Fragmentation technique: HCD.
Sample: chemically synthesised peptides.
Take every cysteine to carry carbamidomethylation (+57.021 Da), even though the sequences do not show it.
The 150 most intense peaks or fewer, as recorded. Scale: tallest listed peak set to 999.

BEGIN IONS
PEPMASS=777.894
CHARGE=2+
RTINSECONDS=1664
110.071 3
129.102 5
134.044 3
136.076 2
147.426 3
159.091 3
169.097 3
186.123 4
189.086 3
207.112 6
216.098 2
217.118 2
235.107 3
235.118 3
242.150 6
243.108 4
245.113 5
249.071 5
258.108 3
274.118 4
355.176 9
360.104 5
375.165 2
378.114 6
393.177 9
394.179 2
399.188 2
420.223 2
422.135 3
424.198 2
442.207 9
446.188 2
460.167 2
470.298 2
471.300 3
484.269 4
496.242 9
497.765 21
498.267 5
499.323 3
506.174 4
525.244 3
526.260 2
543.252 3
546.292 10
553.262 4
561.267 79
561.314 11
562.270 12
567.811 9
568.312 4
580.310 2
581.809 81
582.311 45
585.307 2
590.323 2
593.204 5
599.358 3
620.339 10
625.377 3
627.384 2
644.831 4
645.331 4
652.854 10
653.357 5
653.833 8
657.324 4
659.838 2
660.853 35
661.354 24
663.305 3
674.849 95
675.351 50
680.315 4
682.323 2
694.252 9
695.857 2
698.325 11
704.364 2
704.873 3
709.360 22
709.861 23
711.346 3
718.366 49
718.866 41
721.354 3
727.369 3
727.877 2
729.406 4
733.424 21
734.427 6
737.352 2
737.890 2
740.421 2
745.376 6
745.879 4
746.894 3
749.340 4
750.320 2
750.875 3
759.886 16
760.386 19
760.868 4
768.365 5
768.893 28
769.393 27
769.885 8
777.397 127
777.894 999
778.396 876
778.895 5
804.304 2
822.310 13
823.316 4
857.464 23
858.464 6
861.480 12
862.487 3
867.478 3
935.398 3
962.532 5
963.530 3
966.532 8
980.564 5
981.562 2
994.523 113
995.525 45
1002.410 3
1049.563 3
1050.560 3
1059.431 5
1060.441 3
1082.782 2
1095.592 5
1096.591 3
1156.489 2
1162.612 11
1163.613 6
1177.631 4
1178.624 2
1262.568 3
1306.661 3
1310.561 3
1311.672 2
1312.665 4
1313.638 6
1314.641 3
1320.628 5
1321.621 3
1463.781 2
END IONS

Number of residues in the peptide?
The peptide is 13 residues long.

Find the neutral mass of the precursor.
It is 1553.773 Da, since (m/z − 1.00728) × 2 gives that value.

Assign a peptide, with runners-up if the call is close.
#1 LQYRPAQHPAWST (near certain)

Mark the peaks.
ion	m/z
y3	393.177
y5	561.267
y6	698.325
y11	1313.638
y11²⁺	657.324
y12²⁺	721.354
b2	242.150
b4	561.314
b6	729.406
b7	857.464
b8	994.523
b8²⁺	497.765
b9²⁺	546.292
b10	1162.612
b10²⁺	581.809
b11²⁺	674.849
b12²⁺	718.366
y2-H2O	189.086
y3-H2O	375.165
y5-H2O	543.252
y6-H2O	680.315
b12-H2O²⁺	709.360
a8	966.532
p-H2O²⁺	768.893
p²⁺	777.894
int. PA	169.097
int. HP	235.118
int. WS	274.118
int. PAW	355.176
int. PAWS	442.207
imm H	110.071
imm Y	136.076
imm W	159.091
y3 13C	394.179
b8²⁺ 13C	498.267
y5 13C	562.270
b10²⁺ 13C	582.311
b11²⁺ 13C	675.351
b12-H2O²⁺ 13C	709.861
b12²⁺ 13C	718.866
p-H2O²⁺ 13C	769.393
p²⁺ 13C	778.396
p²⁺ 13C2	778.895
b7 13C	858.464
b8 13C	995.525
b10 13C	1163.613
y11 13C	1314.641

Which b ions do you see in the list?
b2, b4, b6, b7, b8, b9, b10, b11 and b12.

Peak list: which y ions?
y3, y5, y6, y11 and y12.